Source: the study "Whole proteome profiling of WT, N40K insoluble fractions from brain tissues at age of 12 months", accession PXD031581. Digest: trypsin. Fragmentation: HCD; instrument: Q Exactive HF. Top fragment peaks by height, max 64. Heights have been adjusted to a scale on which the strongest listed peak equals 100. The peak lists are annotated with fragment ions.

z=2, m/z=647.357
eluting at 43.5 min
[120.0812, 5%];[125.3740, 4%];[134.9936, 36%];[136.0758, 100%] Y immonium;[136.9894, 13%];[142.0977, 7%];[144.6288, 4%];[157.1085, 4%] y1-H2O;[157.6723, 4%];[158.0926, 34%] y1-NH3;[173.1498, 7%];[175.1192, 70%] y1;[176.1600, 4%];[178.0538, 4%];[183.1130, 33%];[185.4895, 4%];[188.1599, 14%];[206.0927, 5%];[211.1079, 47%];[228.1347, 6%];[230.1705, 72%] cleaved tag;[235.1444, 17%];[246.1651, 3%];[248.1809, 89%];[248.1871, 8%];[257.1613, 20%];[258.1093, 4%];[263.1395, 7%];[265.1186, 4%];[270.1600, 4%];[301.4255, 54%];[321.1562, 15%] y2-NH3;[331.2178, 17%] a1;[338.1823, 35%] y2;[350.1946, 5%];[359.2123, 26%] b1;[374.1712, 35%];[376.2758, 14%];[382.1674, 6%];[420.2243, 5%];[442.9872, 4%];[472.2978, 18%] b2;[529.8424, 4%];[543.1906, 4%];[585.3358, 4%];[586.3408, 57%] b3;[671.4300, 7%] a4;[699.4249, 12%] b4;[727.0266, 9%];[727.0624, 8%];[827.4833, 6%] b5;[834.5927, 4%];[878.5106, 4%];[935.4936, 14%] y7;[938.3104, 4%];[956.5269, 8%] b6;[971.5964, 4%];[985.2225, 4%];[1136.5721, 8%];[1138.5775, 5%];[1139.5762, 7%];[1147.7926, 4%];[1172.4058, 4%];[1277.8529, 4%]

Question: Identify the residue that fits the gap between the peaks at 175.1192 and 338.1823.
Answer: Here the gap is 163.0631, a match for tyrosine (Y) with its residue mass of 163.0633.

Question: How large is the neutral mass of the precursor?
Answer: 1292.699 Da, from (m/z − 1.00728) × 2.

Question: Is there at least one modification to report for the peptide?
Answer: Yes, the peptide is modified: a TMT 6/10/11-plex tag on the N-terminus.

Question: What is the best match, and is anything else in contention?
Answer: [+229.1629]-ELNLQEYR
Confidence in the match: near certain, 99%

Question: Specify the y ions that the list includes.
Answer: y1, y2 and y7.